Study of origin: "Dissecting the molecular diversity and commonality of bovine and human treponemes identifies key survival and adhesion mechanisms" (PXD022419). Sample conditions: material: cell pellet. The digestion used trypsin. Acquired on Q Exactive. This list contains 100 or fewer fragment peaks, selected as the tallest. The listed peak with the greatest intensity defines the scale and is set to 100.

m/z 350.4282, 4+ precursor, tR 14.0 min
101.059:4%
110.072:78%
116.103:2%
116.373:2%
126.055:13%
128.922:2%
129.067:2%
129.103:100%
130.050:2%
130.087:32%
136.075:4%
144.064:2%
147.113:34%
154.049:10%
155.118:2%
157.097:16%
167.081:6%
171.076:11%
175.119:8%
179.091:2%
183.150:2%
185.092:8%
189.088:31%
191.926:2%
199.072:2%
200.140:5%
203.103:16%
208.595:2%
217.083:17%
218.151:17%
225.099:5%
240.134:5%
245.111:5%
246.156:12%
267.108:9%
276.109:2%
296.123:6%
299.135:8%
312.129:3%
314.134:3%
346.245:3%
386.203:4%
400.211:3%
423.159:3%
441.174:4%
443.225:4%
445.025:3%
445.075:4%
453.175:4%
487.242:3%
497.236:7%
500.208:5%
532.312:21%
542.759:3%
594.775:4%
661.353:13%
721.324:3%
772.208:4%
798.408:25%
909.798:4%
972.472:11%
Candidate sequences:
1. LPSESSHEGEKAK | 0.99
Monoisotopic mass: 1397.6787 Da
Mass error: +3.6 ppm
Intensity explained: 60%
Backbone bonds with an ion: 9 of 12
Observed mass: 1397.684 Da
Order not shown by the fragments: L1-P2, S3-E4, G9-E10
Assignments: immonium H (110.07) | y1-H2O (129.10) | y1-NH3 (130.09) | y1 (147.11) | a2 (183.15) | y2-H2O (200.14) | y2 (218.15) | int. PSE-H2O (296.12) | int. SSH (312.13) | int. PSE (314.13) | y3 (346.25) | int. GEKA (386.20) | int. ESSH (441.17) | y8 2+ (443.23) | int. HEGE (453.18) | y5 (532.31) | y10-NH3 2+ (542.76) | y11 2+ (594.78) | y6 (661.35) | y7 (798.41) | y9 (972.47)